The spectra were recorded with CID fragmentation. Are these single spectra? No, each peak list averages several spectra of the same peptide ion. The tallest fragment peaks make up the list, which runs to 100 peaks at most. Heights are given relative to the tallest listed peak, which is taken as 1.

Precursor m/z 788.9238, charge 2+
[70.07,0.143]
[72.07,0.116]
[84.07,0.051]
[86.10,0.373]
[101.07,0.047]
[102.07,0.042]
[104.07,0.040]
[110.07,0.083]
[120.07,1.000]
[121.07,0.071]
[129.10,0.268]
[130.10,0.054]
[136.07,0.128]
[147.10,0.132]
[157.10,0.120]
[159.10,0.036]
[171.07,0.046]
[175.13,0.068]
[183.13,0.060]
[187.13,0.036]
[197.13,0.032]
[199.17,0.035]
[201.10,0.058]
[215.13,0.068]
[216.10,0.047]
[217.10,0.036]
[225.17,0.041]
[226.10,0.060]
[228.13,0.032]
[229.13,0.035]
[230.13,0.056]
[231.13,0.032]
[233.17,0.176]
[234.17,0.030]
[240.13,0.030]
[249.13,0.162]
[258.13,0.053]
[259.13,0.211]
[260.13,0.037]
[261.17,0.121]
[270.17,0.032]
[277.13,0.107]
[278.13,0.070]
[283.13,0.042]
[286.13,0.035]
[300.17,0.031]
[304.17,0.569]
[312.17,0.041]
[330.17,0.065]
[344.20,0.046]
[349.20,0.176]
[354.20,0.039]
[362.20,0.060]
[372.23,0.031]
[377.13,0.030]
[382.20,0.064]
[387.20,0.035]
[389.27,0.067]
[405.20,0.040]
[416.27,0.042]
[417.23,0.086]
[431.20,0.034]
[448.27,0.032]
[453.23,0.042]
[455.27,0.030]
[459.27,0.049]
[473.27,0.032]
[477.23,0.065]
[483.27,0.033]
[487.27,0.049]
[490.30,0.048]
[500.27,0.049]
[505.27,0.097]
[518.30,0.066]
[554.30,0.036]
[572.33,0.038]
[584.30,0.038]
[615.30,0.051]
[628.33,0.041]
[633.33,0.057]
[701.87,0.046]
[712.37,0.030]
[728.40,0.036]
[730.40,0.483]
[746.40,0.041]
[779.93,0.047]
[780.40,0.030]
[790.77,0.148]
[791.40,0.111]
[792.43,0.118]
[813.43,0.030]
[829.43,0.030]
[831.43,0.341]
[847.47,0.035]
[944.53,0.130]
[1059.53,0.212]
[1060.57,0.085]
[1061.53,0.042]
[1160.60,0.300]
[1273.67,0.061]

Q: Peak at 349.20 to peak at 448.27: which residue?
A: They sit 99.07 apart, and that matches valine (V) (residue mass 99.07).

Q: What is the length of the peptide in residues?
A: The peptide has 15 residues.

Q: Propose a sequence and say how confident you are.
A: GVFLTDITPQGVAMK, 0.99

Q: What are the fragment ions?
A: 70.07 = imm P; 129.10 = a2; 157.10 = b2; 228.13 = int. GVA; 304.17 = b3; 330.17 = int. LTD; 349.20 = y3; 417.23 = b4; 448.27 = y4; 477.23 = int. FLTD; 490.30 = a5; 500.27 = b5-H2O; 505.27 = y5; 518.30 = b5; 615.30 = b6-H2O; 628.33 = y12-H2O²⁺; 633.33 = b6; 701.87 = y13-H2O²⁺; 728.40 = b7-H2O; 730.40 = y7; 746.40 = b7; 779.93 = prec-H2O²⁺; 780.40 = prec-NH3²⁺; 813.43 = y8-H2O; 829.43 = b8-H2O; 831.43 = y8; 847.47 = b8; 944.53 = b9; 1059.53 = y10; 1160.60 = y11; 1273.67 = y12